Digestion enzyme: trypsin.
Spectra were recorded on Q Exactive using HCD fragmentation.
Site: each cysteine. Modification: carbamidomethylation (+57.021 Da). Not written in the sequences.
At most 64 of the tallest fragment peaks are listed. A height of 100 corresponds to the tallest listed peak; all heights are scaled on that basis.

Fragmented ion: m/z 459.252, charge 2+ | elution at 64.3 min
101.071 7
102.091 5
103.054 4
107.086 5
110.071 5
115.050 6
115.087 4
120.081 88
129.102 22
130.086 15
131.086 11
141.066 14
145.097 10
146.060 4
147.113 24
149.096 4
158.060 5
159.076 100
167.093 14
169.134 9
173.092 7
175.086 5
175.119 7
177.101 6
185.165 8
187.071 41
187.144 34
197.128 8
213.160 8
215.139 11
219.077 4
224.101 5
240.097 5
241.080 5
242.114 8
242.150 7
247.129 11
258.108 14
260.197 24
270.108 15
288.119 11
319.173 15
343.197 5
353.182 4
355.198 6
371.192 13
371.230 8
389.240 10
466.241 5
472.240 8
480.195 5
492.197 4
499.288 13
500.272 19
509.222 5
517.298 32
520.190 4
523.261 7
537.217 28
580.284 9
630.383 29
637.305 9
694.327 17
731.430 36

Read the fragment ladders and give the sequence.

Precursor at m/z 459.252 and 2+, hence neutral mass 916.489 Da.

Start at 19.018 (water plus a proton) and follow the y series from the C-terminus:
y1 147.113: +128.095 = K
y2 260.197: +113.084 = L/I
y3 389.240: +129.043 = E
y4 517.298: +128.058 = Q
y5 630.383: +113.085 = L/I
y6 731.430: +101.047 = T
Step from the final y ion to the whole peptide (MH+): 186.07 = a gap consistent with W, or A + D, or E + G

b fragments, read from the N-terminus, starting with one proton (1.007):
b ion 187.071: +186.064 = a gap consistent with W, or A + D, or E + G
b ion 288.119: +101.048 = T

These steps get as far as [186.064]TLQELK, leaving the gaps open. L stands for leucine or isoleucine, which have the same mass.

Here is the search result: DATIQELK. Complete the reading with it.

186.064 = DA (calculated 186.064)
Whole peptide: calculated 916.487 Da, measured 916.489.

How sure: 0.99
Annotated peaks: 101.071: imm. Q, 129.102: y1-H2O, 130.086: y1-NH3, 145.097: internal-AT-CO, 147.113: y1, 159.076: a2, 173.092: internal-AT, 187.071: b2, 187.144: internal-TI-CO, 197.128: internal-TI-H2O, 215.139: internal-TI, 240.097: internal-QE-H2O, 242.150: internal-IQ, 258.108: internal-QE, 260.197: y2, 270.108: b3-H2O, 288.119: b3, 343.197: internal-TIQ, 353.182: internal-IQE-H2O, 371.192: internal-IQE, 371.230: y3-H2O, 389.240: y3, 472.240: internal-TIQE, 499.288: y4-H2O, 500.272: y4-NH3, 517.298: y4, 630.383: y5, 731.430: y6